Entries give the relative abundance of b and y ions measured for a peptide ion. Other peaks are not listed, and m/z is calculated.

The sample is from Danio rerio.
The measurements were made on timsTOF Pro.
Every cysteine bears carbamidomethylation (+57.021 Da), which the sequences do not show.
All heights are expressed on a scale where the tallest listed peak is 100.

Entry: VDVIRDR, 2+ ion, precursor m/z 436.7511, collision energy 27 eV
215.103	59	b2
290.146	56	y2
314.171	57	b3
427.255	22	b4
446.247	48	y3
559.331	100	y4
583.356	16	b5
658.399	63	y5
698.383	46	b6
773.426	26	y6

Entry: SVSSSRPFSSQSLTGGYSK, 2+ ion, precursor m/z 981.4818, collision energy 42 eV
361.172	36	b4
454.230	15	y4
511.251	72	y5
604.305	74	b6
612.299	100	y6
725.383	49	y7
812.415	67	y8
848.426	66	b8
1350.665	59	b13
1358.659	15	y13

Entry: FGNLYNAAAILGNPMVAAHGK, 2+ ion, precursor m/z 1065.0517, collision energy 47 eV
205.097	10	b2
319.140	75	b3
341.193	100	y3
412.230	65	y4
432.224	40	b4
483.267	37	y5
582.336	28	y6
595.287	43	b5
709.330	33	b6
713.376	12	y7
780.367	46	b7
810.429	79	y8
851.405	22	b8
922.442	60	b9
924.472	29	y9
981.493	88	y10
1035.526	18	b10
1094.578	56	y11
1148.610	12	b11
1205.631	3	b12
1207.662	34	y12
1278.699	28	y13
1319.674	4	b13
1349.736	14	y14
1420.773	3	y15
1534.816	9	y16
1646.836	4	b16

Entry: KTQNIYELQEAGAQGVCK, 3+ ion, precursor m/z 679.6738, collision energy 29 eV
296.150	48	y5^2
307.143	34	y2
358.208	38	b3
395.697	57	y8^2
406.212	42	y3
439.224	100	b7^2
460.219	34	y9^2
463.233	25	y4
472.251	17	b4
495.766	40	b8^2
524.248	70	y10^2
559.796	52	b9^2
580.790	21	y11^2
585.336	56	b5
591.292	34	y5
624.317	26	b10^2
645.311	20	y12^2
662.329	20	y6
719.350	41	y7
723.865	53	b13^2
748.399	17	b6
790.388	24	y8
816.405	9	b15^2
877.441	38	b7
919.430	38	y9
990.525	22	b8
1047.489	18	y10
1247.627	16	b10

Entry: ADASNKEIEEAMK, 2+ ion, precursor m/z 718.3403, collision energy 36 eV
258.108	36	b3
278.153	44	y2
345.140	27	b4
349.190	100	y3
459.183	42	b5
478.233	66	y4
587.278	20	b6
607.276	43	y5
716.321	35	b7
720.360	37	y6
829.405	51	b8
849.402	28	y7
958.448	18	b9
977.497	20	y8
1087.490	27	b10
1091.540	11	y9
1158.527	28	b11
1178.572	20	y10
1249.609	39	y11

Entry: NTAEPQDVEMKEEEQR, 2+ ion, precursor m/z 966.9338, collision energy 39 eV
287.135	58	b3
303.178	74	y2
416.178	100	b4
432.220	44	y3
513.230	39	b5
561.263	52	y4
641.289	21	b6
690.305	79	y5
756.316	37	b7
818.400	31	y6
855.384	50	b8
949.441	16	y7
984.427	16	b9
1078.483	31	y8
1177.552	15	y9
1292.579	35	y10
1372.605	53	b12
1630.690	37	b14

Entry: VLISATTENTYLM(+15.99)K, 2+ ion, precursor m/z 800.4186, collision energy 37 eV
213.160	48	b2
294.148	46	y2
326.244	39	b3
407.232	24	y3
413.276	54	b4
484.313	46	b5
570.296	21	y4
585.361	52	b6
671.343	31	y5
785.386	30	y6
815.451	10	b8
914.429	24	y7
929.494	27	b9
1015.477	20	y8
1116.524	100	y9
1187.561	30	y10
1274.593	40	y11

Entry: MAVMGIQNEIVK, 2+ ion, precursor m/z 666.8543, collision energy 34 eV
203.085	36	b2
246.181	52	y2
302.153	81	b3
359.265	26	y3
433.194	96	b4
488.308	91	y4
602.351	76	y5
603.299	65	b6
730.409	83	y6
731.358	55	b7
843.493	55	y7
845.401	14	b8
900.515	100	y8
974.443	30	b9
1031.555	88	y9
1087.527	26	b10
1130.624	49	y10
1201.661	34	y11

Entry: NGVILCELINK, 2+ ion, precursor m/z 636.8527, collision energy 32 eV
261.156	33	y2
271.140	100	b3
374.240	50	y3
384.224	37	b4
487.324	10	y4
497.308	12	b5
616.366	30	y5
776.397	20	y6
889.481	26	y7
899.466	5	b8
1002.565	5	y8
1012.550	4	b9

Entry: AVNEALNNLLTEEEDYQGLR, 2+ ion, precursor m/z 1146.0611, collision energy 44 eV
288.203	36	y2
345.224	77	y3
414.198	10	b4
473.283	38	y4
485.235	45	b5
598.320	100	b6
636.346	43	y5
712.362	12	b7
751.373	87	y6
826.405	10	b8
880.416	11	y7
939.489	24	b9
1009.458	34	y8
1138.501	23	y9
1153.621	10	b11
1239.549	10	y10
1352.633	21	y11

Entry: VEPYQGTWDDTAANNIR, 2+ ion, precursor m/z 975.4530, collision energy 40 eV
229.118	61	b2
288.203	50	y2
326.171	73	b3
402.246	100	y3
489.234	20	b4
516.289	66	y4
587.326	52	y5
617.293	100	b5
658.363	18	y6
674.314	54	b6
759.411	75	y7
775.362	64	b7
874.438	36	y8
989.465	23	y9
1076.468	70	b9
1175.544	36	y10
1191.495	36	b10
1276.592	43	y11
1333.613	59	y12